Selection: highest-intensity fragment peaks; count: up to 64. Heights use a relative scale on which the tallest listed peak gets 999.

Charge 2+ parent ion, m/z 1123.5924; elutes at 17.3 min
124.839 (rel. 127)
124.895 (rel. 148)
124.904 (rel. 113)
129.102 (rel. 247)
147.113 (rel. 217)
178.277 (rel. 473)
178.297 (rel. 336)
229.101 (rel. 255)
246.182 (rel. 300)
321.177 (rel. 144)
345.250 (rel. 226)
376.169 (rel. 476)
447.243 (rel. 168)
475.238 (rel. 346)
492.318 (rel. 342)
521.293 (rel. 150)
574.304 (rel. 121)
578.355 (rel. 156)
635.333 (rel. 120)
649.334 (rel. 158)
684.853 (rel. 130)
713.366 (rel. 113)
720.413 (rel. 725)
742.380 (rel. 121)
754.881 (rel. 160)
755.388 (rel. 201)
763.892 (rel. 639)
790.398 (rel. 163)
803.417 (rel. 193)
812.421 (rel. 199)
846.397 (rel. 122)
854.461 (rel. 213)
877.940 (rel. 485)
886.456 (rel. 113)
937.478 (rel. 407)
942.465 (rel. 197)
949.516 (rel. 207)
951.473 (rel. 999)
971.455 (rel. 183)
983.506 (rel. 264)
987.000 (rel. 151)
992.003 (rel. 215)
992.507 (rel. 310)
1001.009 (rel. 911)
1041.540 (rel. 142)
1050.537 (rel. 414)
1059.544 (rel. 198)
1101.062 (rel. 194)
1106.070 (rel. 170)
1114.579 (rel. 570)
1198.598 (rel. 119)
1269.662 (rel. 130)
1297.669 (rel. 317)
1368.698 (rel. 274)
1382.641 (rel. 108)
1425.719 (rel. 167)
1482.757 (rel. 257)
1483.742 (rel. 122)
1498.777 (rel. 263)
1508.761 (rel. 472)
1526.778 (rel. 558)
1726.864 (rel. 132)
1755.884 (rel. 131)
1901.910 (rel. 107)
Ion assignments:
129.102  y1-H2O
147.113  y1
229.101  internal-PM
246.182  y2
345.250  y3
376.169  internal-PMF
475.238  internal-PMFV
492.318  y4
574.304  internal-PMFVV
578.355  b5
649.334  b11^2
684.853  b12^2
713.366  b13^2
720.413  y6
754.881  b14-H2O^2
755.388  b14-NH3^2
763.892  b14^2
803.417  b15-H2O^2
812.421  b15^2
854.461  b7
877.940  b16^2
942.465  b17-H2O^2
949.516  y9
951.473  b17^2
983.506  b8
992.003  b18-H2O^2
992.507  b18-H2O^2 isotope
1001.009  b18^2
1041.540  b19-H2O^2
1050.537  b19^2
1059.544  y19^2
1114.579  precursor-H2O^2
1198.598  b10
1269.662  a11
1297.669  b11
1368.698  b12
1425.719  b13
1498.777  a14
1508.761  b14-H2O
1526.778  b14
1901.910  b17
Likeliest peptide: KRGHVFEESQVAGTPMFVVK - 99%
Elemental formula: C101H160N28O28S | Explained intensity: 75% | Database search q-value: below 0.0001 | Protein match: Elongation factor 2 (Eef2, P58252) | Residues: 766-785 | Measured neutral mass: 2245.170 Da

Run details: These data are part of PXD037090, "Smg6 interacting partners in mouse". Sample: Mus musculus. Sample conditions: material: chromatoid body from testis; genotype: Smg6 germ-cell conditional knockout (Ngn3-Cre); extract: DDX4 immunoprecipitation (chromatoid body isolation). The enzyme used for digestion was trypsin. Note that the data were acquired on LTQ Orbitrap Elite with HCD fragmentation.